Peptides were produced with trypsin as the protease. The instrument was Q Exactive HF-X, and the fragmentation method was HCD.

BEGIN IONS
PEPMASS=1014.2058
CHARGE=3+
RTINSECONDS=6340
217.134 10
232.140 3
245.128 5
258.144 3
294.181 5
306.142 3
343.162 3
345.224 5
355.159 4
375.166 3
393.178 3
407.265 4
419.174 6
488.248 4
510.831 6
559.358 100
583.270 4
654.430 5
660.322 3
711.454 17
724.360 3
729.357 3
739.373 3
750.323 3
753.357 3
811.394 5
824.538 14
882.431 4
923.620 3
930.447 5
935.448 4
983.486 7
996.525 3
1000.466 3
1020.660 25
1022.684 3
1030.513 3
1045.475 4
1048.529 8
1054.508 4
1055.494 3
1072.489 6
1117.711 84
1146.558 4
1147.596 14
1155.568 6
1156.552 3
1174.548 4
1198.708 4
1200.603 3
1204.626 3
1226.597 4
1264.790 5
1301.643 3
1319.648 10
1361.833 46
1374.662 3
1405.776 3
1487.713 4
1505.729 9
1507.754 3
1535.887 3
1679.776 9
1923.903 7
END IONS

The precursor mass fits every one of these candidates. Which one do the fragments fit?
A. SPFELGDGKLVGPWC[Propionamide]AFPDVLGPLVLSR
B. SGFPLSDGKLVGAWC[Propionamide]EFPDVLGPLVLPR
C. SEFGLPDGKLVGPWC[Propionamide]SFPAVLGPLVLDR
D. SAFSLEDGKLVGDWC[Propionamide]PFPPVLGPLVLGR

D; SAFSLEDGKLVGDWC[Propionamide]PFPPVLGPLVLGR.

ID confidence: 90%
Explained peaks:
y2: 232.140
y3: 345.224
y6: 654.430
y7: 711.454
y8: 824.538
y9: 923.620
y10: 1020.660
y10²⁺: 510.831
y11: 1117.711
y11²⁺: 559.358
y12: 1264.790
y13: 1361.833
y14: 1535.887
b3: 306.142
b4: 393.178
b7: 750.323
b9: 935.448
b10: 1048.529
b11: 1147.596
b12: 1204.626
b13: 1319.648
b13²⁺: 660.322
b14: 1505.729
b14²⁺: 753.357
b15: 1679.776
b17: 1923.903
b4-H2O: 375.166
b5-H2O: 488.248
b10-H2O: 1030.513
b13-H2O: 1301.643
b14-H2O: 1487.713
internal PF-CO: 217.134
internal PF: 245.128
internal PPV: 294.181
internal PPVL: 407.265
internal C[Propionamide]PF: 419.174